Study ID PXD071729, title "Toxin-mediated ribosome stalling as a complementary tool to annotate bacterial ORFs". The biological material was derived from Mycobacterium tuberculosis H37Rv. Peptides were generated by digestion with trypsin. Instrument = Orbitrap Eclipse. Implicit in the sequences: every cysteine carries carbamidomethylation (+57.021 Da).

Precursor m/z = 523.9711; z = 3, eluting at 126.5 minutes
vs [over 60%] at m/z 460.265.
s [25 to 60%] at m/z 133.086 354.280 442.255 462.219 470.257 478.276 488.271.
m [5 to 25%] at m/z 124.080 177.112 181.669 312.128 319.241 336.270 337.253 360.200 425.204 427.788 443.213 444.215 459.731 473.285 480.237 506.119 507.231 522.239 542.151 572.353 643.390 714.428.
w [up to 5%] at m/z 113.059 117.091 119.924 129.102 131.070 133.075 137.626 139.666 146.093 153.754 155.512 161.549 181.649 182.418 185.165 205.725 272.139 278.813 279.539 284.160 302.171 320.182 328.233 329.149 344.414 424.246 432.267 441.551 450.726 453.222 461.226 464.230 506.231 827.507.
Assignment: STLVNDILAAVLANR (confidence 0.90)
Modifications: none
Monoisotopic mass: 1568.8886 Da
Precursor mass error: +1.8 ppm
Backbone bonds with an ion: 7 of 14
From protein: UvrABC system protein A (uvrA, P9WQK7)
Residues: 661-675
Taxon: Mycobacterium tuberculosis
Measured neutral mass: 1568.891 Da
Order taken from the database: S1-L3, V4-I7, A13-R15
Assignments: y2-17 272.139 | b3-18 284.160 | b3 302.171 | y3 360.200 | y4 473.285 | y5 572.353 | y6 643.390 | y7 714.428 | y8 827.507